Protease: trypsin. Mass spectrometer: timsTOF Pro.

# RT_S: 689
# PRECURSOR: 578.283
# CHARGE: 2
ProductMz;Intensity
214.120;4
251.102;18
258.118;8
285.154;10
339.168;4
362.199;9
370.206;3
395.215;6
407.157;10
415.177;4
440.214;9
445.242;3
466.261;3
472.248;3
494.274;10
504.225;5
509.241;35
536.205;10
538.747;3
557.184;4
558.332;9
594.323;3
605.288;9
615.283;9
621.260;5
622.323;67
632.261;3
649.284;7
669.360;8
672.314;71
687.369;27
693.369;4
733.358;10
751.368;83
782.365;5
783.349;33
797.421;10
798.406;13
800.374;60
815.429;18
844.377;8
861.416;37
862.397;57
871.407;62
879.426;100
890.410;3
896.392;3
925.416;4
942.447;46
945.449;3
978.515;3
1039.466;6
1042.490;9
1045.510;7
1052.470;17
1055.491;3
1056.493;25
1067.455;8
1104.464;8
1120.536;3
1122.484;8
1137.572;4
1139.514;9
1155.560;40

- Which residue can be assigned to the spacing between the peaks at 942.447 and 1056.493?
  Gap 114.046: asparagine (N), residue mass 114.043.

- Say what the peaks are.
  y(3) 415.177
y(5) 615.283
y(6) 672.314
y(7) 800.374
y(8) 871.407
y(9) 942.447
y(10) 1056.493
b(2) 214.120
b(3) 285.154
y(7)-H2O 782.365
y(7)-NH3 783.349
y(9)-NH3 925.416
y(10)-NH3 1039.466
b(4)-NH3 339.168
b(9)-NH3 861.416
precursor 1155.560

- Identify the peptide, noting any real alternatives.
  VNAAQGTVHVC(+57.02)
Certainty: 99%

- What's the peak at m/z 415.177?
  m/z 415.177 = y(3); the last 3 residues (HVC), charge 1+.

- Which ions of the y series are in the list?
  y3, y5, y6, y7, y8, y9 and y10.